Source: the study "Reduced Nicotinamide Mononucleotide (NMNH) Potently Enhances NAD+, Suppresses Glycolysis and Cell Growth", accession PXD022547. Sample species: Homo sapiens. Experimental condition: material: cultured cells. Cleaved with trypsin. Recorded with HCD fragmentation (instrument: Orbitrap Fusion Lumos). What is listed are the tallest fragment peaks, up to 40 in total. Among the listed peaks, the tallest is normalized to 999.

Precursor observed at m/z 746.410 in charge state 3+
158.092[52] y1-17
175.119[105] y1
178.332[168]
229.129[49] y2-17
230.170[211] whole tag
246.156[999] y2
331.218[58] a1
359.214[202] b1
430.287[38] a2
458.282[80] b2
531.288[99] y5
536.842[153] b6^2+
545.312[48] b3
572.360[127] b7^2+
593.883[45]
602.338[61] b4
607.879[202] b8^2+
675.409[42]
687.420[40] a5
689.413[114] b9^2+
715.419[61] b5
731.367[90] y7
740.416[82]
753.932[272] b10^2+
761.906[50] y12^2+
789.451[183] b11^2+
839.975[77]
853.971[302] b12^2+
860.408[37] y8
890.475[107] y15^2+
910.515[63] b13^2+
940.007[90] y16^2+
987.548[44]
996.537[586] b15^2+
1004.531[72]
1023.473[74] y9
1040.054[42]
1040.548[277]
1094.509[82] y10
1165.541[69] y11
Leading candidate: (+229.16)-EVSGIK(+229.16)AAYEAELGDAR
Conf.: secure
PTMs: a TMT 6/10/11-plex tag on the N-terminus and a TMT 6/10/11-plex tag on K6 | Bonds covered: 15 of 16 | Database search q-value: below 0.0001 | Species: Homo sapiens | Measured neutral mass: 2236.208 Da | Stretches of unproven order: G14-D15